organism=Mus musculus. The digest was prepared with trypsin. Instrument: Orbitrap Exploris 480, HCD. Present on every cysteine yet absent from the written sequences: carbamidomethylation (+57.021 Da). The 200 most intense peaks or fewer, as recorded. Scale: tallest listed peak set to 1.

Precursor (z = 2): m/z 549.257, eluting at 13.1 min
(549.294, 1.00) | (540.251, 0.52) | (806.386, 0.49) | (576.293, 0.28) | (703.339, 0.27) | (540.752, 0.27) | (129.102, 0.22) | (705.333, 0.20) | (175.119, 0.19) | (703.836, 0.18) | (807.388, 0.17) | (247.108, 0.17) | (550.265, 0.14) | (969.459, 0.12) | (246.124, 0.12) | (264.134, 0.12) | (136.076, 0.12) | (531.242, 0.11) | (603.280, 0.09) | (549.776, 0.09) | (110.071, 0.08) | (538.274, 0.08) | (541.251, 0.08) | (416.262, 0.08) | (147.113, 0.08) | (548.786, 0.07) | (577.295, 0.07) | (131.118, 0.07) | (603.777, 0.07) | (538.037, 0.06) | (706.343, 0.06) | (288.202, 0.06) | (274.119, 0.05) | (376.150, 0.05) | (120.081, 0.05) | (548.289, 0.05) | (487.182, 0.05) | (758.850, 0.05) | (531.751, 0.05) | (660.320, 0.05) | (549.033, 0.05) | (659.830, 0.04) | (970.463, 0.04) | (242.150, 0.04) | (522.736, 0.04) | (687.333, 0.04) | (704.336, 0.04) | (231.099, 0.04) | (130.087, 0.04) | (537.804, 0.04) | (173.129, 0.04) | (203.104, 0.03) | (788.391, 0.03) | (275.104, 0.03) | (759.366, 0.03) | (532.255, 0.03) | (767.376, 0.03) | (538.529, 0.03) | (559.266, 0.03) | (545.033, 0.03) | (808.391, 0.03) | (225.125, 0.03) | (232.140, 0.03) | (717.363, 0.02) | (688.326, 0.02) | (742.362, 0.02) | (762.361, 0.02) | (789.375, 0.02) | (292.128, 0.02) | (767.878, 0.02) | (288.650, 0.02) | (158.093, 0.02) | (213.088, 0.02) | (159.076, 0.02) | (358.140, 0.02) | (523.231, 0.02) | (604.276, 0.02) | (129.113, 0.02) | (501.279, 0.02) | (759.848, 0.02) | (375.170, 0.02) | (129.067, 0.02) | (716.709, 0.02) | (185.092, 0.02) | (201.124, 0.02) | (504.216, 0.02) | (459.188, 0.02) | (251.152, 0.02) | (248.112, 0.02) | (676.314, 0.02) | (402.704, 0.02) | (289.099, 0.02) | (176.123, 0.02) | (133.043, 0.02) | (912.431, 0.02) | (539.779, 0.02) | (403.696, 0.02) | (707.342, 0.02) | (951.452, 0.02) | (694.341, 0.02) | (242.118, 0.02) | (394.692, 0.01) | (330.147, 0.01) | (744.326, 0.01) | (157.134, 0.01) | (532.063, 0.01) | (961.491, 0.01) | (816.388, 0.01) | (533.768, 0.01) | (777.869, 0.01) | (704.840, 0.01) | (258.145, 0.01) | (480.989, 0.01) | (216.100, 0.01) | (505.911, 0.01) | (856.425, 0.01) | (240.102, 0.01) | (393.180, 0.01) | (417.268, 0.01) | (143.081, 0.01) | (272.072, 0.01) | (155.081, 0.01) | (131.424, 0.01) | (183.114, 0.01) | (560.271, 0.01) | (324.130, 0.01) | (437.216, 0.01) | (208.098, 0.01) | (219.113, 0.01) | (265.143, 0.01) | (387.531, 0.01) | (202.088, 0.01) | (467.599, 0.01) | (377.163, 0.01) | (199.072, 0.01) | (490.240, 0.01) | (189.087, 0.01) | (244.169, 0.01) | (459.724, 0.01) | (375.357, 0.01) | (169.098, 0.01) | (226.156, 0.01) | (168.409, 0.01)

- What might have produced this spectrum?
    QYTECQLR | almost certain

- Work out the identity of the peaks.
  129.113 [imm R], 133.043 [imm C(cam)], 136.076 [imm Y], 158.093 [y1-17], 175.119 [y1], 176.123 [y1 13C], 203.104 [internal TE-28], 213.088 [internal TE-18], 231.099 [internal TE], 242.150 [internal QL], 264.134 [a2], 274.119 [b2-18], 275.104 [b2-17], 288.202 [y2], 288.650 [y4^2], 289.099 [internal CQ], 292.128 [b2], 375.170 [b3-18], 376.150 [b3-17], 393.180 [b3], 394.692 [y6-18^2], 403.696 [y6^2], 416.262 [y3], 417.268 [y3 13C], 504.216 [b4-18], 540.251 [p-18^2], 540.752 [p-18^2 13C], 541.251 [p-18^2 13C2], 559.266 [y4-17], 560.271 [y4-17 13C], 576.293 [y4], 577.295 [y4 13C], 687.333 [y5-18], 705.333 [y5], 706.343 [y5 13C], 707.342 [y5 13C2], 806.386 [y6], 807.388 [y6 13C], 808.391 [y6 13C2], 969.459 [y7], 970.463 [y7 13C]

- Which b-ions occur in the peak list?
  b2 and b3.

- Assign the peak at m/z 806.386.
  m/z 806.386 = y6; the last 6 residues (TECQLR), charge 1+.

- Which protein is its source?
  TP53-binding protein 1 (Tp53bp1, P70399), residues 1771 to 1778; the same sequence is also encoded elsewhere (other genes: 1).